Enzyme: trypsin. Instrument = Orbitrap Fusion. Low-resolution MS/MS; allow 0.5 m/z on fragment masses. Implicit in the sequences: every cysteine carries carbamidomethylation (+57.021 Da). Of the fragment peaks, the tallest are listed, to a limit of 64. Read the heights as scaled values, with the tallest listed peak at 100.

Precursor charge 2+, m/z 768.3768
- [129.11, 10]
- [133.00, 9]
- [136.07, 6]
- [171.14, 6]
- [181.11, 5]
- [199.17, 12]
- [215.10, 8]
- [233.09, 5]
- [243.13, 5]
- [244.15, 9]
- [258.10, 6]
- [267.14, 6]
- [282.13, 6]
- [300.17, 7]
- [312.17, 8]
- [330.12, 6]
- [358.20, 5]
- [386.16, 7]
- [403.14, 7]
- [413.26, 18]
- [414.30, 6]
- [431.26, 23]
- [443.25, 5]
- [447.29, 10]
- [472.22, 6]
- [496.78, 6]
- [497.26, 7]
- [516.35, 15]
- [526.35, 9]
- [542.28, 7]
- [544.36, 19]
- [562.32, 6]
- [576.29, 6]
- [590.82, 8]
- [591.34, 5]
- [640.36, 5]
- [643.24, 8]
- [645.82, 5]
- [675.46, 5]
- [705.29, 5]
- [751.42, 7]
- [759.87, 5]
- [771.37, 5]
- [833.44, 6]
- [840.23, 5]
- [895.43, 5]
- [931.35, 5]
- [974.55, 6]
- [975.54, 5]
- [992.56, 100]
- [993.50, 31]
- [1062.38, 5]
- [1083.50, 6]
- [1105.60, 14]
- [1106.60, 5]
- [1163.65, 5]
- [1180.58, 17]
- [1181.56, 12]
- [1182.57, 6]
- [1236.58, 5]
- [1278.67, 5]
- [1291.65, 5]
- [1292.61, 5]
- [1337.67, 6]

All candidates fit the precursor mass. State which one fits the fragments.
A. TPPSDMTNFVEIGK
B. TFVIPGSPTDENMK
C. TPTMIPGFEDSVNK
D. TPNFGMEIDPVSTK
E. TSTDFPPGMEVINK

Final answer: C, TPTMIPGFEDSVNK.

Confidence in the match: 98%
Ions assigned:
  447.29 y4
  562.32 y5
  895.43 y8
  992.56 y9
  496.78 y9++
  1105.60 y10
  1236.58 y11
  1337.67 y12
  199.17 b2
  300.17 b3
  431.26 b4
  544.36 b5
  129.11 y1-H2O
  243.13 y2-H2O
  244.15 y2-NH3
  181.11 b2-H2O
  282.13 b3-H2O
  413.26 b4-H2O
  526.35 b5-H2O
  171.14 a2
  516.35 a5
  414.30 b4-H2O iso1
  993.50 y9 iso1
  1106.60 y10 iso1